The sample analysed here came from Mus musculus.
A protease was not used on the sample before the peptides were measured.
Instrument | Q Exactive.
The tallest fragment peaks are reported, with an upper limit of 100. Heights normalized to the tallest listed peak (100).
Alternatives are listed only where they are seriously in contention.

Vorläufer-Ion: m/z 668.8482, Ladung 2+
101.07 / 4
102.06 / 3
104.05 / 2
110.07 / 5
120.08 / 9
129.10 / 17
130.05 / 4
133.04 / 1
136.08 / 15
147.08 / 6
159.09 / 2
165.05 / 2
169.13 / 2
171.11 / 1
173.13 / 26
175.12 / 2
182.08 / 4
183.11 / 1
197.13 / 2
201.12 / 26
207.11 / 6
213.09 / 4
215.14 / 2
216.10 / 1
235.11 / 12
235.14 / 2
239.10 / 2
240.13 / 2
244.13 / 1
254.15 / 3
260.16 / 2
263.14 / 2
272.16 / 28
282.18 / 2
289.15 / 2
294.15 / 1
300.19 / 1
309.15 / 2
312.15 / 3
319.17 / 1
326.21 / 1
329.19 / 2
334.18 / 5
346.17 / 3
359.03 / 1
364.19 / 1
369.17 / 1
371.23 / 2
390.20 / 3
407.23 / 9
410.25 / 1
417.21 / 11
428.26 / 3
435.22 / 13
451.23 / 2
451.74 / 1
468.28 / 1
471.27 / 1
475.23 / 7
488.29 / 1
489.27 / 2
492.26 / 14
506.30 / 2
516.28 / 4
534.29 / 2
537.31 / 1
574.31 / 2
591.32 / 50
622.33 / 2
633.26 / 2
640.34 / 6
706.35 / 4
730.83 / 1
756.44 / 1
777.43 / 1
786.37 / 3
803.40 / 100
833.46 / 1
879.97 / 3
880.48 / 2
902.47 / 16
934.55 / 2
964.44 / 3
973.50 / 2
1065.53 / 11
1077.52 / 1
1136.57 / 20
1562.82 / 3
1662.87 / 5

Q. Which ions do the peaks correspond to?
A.
182.08 → y1
492.26 → y4
591.32 → y5
706.35 → y6
803.40 → y7
902.47 → y8
451.74 → y8(2+)
1065.53 → y9
1136.57 → y10
201.12 → b2
272.16 → b3
435.22 → b4
534.29 → b5
475.23 → y4-17
786.37 → y7-17
183.11 → b2-18
254.15 → b3-18
417.21 → b4-18
516.28 → b5-18
173.13 → a2
407.23 → a4
506.30 → a5
169.13 → internal VP-28
171.11 → internal VA
197.13 → internal VP
207.11 → internal AY-28
213.09 → internal PD
235.11 → internal AY
235.14 → internal YV-28
263.14 → internal YV
312.15 → internal VPD
334.18 → internal VAY
369.17 → internal DVPG
410.25 → internal VPGR
622.33 → internal PDVPGR
136.08 → imm. Y

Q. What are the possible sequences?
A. TVAYVPDVPGRY (99%)

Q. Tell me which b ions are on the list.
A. b2, b3, b4 and b5.

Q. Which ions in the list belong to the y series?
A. y1, y4, y5, y6, y7, y8, y9 and y10.

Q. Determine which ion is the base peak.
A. m/z 803.40, ion y7, the last 7 residues (PDVPGRY), charge 1+.